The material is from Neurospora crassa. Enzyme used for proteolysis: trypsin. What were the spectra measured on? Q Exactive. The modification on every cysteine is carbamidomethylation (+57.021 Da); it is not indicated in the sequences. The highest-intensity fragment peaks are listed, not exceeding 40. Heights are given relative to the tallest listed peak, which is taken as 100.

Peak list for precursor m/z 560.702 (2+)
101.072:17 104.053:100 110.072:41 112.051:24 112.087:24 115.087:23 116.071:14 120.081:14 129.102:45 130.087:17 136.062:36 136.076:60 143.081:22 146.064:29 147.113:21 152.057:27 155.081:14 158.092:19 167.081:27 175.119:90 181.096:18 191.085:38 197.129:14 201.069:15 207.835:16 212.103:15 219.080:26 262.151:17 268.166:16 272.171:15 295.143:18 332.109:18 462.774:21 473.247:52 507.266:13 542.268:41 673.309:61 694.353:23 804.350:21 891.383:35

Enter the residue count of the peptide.
It contains 9 residues.

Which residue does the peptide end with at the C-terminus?
Arginine (R)

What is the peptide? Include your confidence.
MSMMS(+79.97)PNSR
Assignment confidence: almost certain

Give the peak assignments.
175.119 → y1+
262.151 → y2+
473.247 → y4+
219.080 → b2+
158.092 → y1-NH3+
542.268 → y5-H3PO4+
673.309 → y6-H3PO4+
804.350 → y7-H3PO4+
891.383 → y8-H3PO4+
201.069 → b2-H2O+
332.109 → b3-H2O+
191.085 → a2+
212.103 → PN internal
104.053 → imm M
112.087 → imm R-NH3

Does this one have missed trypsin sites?
Missed cleavages: none.